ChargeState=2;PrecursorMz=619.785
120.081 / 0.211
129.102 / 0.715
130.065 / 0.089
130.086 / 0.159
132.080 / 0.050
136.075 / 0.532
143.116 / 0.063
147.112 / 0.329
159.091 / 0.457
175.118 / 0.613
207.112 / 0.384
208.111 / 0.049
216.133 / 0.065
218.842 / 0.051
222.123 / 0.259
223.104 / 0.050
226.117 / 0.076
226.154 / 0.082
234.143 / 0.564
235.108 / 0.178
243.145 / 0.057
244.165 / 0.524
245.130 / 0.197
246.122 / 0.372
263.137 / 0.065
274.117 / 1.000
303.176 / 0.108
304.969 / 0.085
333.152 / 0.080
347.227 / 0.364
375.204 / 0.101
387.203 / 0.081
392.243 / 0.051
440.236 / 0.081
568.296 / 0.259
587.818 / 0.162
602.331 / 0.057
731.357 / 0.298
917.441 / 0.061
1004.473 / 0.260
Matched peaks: y1 at 175.118; y2 at 303.176; y3 at 440.236; y4 at 568.296; y5 at 731.357; y6 at 917.441; y7 at 1004.473; b2 at 235.108; a2 at 207.112; imm(Y) at 136.075; imm(W) at 159.091
Best hit: AYSWYQHQR
Reliability: 99%
Intensity explained: 35%
Observed mass: 1237.555 Da
Order not fixed by the main ion series: A1-Y2

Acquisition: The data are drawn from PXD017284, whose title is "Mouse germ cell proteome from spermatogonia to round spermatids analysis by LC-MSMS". Taxon: Mus musculus. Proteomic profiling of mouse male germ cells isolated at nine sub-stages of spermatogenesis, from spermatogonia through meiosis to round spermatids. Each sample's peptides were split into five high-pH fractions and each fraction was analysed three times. Sample details: material: male germ cells; fraction: fraction 4. Digested with trypsin. How were the spectra acquired? On Q Exactive HF, using HCD.